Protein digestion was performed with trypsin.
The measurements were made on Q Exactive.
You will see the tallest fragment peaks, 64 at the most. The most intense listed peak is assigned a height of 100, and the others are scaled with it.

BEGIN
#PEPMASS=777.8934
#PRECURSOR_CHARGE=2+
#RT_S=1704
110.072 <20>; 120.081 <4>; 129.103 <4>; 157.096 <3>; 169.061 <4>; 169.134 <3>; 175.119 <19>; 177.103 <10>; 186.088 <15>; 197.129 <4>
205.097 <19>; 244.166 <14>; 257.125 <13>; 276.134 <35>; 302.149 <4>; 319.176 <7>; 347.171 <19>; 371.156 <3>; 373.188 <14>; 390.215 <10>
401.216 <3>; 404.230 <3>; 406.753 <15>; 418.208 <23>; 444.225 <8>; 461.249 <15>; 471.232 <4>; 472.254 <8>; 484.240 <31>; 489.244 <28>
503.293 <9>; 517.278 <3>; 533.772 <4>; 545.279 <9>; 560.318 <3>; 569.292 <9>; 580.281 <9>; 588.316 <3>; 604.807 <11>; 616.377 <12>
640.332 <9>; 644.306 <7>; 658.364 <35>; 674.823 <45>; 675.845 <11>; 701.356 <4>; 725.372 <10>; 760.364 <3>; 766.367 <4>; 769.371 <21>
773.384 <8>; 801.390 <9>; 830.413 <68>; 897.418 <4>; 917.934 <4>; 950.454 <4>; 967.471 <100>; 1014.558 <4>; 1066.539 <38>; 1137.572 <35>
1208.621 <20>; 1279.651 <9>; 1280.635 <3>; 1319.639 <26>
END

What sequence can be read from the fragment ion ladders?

Precursor neutral mass is 1553.772 Da (m/z 777.8934, charge state 2+).

We read the y series from the C-terminus, starting from water plus a proton (19.018):
y1 175.119: +156.101 = R
y? 545.279: +370.160 = a stretch of undetermined residues
y? 658.364: +113.085 = L/I
y? 773.384: +115.020 = D
y? 830.413: +57.029 = G
y? 967.471: +137.058 = H
y? 1066.539: +99.068 = V
y? 1137.572: +71.033 = A
y? 1208.621: +71.049 = A
y? 1279.651: +71.030 = A
Going from the last y ion to the whole peptide (MH+): 275.13 = a gap that may be F + Q, or K + M(+15.99) (this step gives no order)

With a proton (1.007) as the starting point, the b ladder from the N-terminus reads:
b2 205.097: +204.090 = a gap that may be F + G (this step gives no order)
b3 276.134: +71.037 = A
b4 347.171: +71.037 = A
b5 418.208: +71.037 = A
b6 489.244: +71.036 = A
b7 588.316: +99.072 = V
b8 725.372: +137.056 = H
b10 897.418: +172.046 = a gap that may be D + G (this step gives no order)

From these steps alone: {204.090}AAAAVHGDL{370.160}R. L stands for leucine or isoleucine, which have the same mass.

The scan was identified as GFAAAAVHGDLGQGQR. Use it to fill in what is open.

204.090 = GF (calculated 204.090)
370.160 = GQGQ (calculated 370.160)
The peptide's calculated mass is 1553.770 Da.

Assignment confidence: 99%
Matched peaks:
175.119	y1
545.279	y5
658.364	y6
773.384	y7
830.413	y8
967.471	y9
484.240	y9++
1066.539	y10
533.772	y10++
1137.572	y11
569.292	y11++
1208.621	y12
604.807	y12++
1279.651	y13
640.332	y13++
675.845	y14++
205.097	b2
276.134	b3
347.171	b4
418.208	b5
489.244	b6
588.316	b7
725.372	b8
897.418	b10
950.454	y9-NH3
471.232	b6-H2O
177.103	a2
319.176	a4
390.215	a5
461.249	a6
560.318	a7
769.371	precursor-NH3++
186.088	int(GQ)
110.072	immonium H
120.081	immonium F